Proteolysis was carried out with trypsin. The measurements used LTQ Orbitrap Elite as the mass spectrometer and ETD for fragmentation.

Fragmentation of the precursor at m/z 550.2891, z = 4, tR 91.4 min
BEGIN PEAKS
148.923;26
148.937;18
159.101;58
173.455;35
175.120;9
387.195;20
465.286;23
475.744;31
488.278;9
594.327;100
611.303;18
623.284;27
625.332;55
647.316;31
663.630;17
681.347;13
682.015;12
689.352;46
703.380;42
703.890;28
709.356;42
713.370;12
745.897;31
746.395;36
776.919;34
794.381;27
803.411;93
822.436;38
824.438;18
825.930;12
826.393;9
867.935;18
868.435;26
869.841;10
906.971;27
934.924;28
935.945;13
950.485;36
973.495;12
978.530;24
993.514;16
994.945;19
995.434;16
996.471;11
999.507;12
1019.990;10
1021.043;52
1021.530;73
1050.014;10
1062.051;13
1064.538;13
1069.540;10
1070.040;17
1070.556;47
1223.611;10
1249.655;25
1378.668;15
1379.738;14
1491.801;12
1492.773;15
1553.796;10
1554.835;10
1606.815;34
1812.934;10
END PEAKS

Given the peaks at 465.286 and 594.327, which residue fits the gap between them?
The gap comes to 129.041. The residue that fits is glutamate (E), residue mass 129.043.

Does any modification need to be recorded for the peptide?
Negative.

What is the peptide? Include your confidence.
1) GVPPPEDLRSPSRFYPMPR (prob. 99%)

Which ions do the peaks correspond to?
z1 = 159.101, y1 = 175.120, z3 = 387.195, c5 = 465.286, z7²⁺ = 475.744, c6 = 594.327, z10²⁺ = 611.303, c12²⁺ = 625.332, z5 = 647.316, z11²⁺ = 689.352, c13²⁺ = 703.380, c7 = 709.356, z12²⁺ = 745.897, z12²⁺ 13C = 746.395, c14²⁺ = 776.919, z6 = 794.381, z13²⁺ = 803.411, c8 = 822.436, z14²⁺ = 867.935, z14²⁺ 13C = 868.435, c16²⁺ = 906.971, z7 = 950.485, c9 = 978.530, c12 = 1249.655, z12+H = 1491.801, z13+H = 1606.815, c16 = 1812.934